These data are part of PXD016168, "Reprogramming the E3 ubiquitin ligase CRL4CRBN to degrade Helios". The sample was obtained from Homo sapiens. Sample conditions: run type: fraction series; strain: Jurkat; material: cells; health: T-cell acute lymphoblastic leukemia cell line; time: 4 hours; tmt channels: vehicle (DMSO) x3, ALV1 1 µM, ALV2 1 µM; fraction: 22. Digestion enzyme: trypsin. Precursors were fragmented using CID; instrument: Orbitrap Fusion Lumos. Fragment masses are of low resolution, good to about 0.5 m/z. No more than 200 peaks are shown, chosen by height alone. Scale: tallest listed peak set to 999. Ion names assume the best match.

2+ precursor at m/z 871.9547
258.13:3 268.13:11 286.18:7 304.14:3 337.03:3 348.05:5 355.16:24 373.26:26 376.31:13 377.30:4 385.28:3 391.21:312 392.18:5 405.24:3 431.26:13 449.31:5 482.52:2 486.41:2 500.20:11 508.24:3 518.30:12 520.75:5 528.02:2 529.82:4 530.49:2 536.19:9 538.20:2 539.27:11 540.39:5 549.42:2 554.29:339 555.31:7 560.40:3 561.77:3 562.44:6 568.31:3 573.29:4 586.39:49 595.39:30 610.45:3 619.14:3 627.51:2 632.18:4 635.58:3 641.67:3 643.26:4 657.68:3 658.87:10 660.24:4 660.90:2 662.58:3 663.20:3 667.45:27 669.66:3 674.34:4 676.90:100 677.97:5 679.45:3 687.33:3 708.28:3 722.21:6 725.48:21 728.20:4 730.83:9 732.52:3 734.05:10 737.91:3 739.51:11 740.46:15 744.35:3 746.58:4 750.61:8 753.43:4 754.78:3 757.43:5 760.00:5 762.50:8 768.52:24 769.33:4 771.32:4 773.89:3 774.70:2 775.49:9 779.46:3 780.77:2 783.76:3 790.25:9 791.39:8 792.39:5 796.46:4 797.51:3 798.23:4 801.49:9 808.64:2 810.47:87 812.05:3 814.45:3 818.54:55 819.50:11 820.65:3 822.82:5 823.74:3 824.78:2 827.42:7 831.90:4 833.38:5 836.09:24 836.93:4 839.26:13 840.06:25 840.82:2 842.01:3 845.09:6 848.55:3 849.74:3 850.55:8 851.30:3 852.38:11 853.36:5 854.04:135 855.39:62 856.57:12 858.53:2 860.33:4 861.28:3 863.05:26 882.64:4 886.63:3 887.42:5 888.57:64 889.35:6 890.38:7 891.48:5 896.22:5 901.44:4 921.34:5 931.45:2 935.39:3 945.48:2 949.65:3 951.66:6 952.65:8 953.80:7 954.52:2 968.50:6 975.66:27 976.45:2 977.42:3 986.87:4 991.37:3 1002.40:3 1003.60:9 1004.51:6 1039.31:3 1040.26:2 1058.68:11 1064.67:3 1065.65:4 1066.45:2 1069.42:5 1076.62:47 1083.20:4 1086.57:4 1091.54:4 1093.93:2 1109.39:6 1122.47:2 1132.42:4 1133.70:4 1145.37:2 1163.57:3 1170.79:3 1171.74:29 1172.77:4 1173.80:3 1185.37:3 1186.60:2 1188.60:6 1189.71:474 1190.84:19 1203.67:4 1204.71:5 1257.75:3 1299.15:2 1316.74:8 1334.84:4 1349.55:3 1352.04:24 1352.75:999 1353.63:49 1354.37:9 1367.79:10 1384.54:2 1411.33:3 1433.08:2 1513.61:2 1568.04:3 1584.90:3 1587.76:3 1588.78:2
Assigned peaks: 391.21 y4, 554.29 y5, 667.45 y6, 768.52 y7, 855.39 y8, 888.57 b6, 975.66 b7, 1076.62 b8, 1189.71 b9, 1352.75 b10, 676.90 b10^2, 373.26 y4-H2O, 1171.74 b9-H2O, 863.05 p-H2O^2, 392.18 y4 M+1, 769.33 y7 M+1, 856.57 y8 M+1, 1172.77 b9-H2O M+1, 1190.84 b9 M+1, 1353.63 b10 M+1
Putative peptide: (+229.16)-QQSTTLSTLYPSTS
P(correct): 90%
Modified residues: a TMT 6/10/11-plex tag on the N-terminus
Elemental formula: C72[13C]4H124N17[15N]O28
Precursor error: +0.7 ppm
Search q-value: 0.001
From protein: Signal transducing adapter molecule 1 (STAM, Q92783)
Location: 189-202
Protein's organism: Homo sapiens
Neutral mass: 1741.895 Da
Peptide ends: one end was not made by the enzyme
Residues the ladder does not order: Q1-L6, P11-S14